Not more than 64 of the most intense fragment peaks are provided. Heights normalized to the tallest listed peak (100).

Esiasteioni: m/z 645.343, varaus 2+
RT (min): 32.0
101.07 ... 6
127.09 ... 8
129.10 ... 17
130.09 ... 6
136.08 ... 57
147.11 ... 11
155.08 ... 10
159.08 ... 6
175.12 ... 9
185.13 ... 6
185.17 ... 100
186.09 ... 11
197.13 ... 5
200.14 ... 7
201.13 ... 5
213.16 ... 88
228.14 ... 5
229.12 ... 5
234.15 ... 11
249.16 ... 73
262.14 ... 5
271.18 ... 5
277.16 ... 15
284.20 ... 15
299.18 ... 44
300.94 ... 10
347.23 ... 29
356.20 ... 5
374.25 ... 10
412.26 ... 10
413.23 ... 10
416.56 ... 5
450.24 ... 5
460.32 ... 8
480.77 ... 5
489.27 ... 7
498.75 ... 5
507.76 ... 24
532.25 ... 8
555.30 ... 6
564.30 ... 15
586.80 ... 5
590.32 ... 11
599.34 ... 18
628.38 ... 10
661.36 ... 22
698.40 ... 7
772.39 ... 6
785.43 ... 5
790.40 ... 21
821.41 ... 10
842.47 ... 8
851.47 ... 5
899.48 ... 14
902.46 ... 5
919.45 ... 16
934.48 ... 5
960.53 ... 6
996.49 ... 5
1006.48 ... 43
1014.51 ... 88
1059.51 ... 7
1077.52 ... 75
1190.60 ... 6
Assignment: VLASEEATDQVK
Assignment confidence: very strong, 99%
Other candidates: none found
Modified residues: none; Calculated monoisotopic mass: 1288.6511 Da; Intensity explained: 46%; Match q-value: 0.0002; Order taken from the database: Q10-V11
Labelled peaks: 147.11 = y1, 374.25 = y3, 489.27 = y4, 590.32 = y5, 661.36 = y6, 790.40 = y7, 919.45 = y8, 1006.48 = y9, 1077.52 = y10, 1190.60 = y11, 213.16 = b2, 284.20 = b3, 129.10 = y1-H2O, 130.09 = y1-NH3, 772.39 = y7-H2O, 1059.51 = y10-H2O, 586.80 = y11-H2O++, 185.17 = a2, 159.08 = AS internal, 185.13 = LA internal, 200.14 = QV-CO internal, 228.14 = QV internal, 101.07 = imm Q

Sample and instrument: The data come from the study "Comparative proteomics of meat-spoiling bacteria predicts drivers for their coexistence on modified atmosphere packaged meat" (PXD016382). Recorded for this sample: material: bacterial cells; medium: meat simulation medium; time: exponential growth phase. Peptides were generated by digestion with trypsin. Mass spectrometer: Q Exactive HF-X. Fragmentation method: HCD.